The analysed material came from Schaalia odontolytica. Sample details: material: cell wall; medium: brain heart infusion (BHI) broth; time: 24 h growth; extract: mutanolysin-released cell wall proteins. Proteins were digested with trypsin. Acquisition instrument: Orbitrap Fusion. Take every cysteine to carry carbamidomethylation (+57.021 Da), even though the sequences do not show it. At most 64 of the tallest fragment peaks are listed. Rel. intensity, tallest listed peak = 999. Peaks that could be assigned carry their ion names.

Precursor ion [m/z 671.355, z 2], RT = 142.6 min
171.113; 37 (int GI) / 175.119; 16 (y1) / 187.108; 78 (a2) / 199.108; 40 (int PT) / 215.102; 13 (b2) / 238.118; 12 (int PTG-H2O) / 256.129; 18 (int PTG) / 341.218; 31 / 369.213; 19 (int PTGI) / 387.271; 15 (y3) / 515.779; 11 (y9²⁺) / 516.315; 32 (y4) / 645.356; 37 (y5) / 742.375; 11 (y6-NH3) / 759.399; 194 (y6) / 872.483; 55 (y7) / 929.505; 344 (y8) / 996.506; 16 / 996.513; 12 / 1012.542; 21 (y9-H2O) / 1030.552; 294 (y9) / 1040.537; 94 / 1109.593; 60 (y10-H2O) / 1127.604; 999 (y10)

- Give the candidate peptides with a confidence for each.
  DVPTGINEEIVR (confident)

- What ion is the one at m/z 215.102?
  The ion b2 gives the peak at m/z 215.102; it corresponds to the first 2 residues (DV), charge 1+.

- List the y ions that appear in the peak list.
  y1, y3, y4, y5, y6, y7, y8, y9 and y10.

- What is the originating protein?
  Fe-S cluster assembly protein SufB (APY09_07420, A0A0V8RQE3), residues 39 to 50; number of other genes with the same peptide: 1.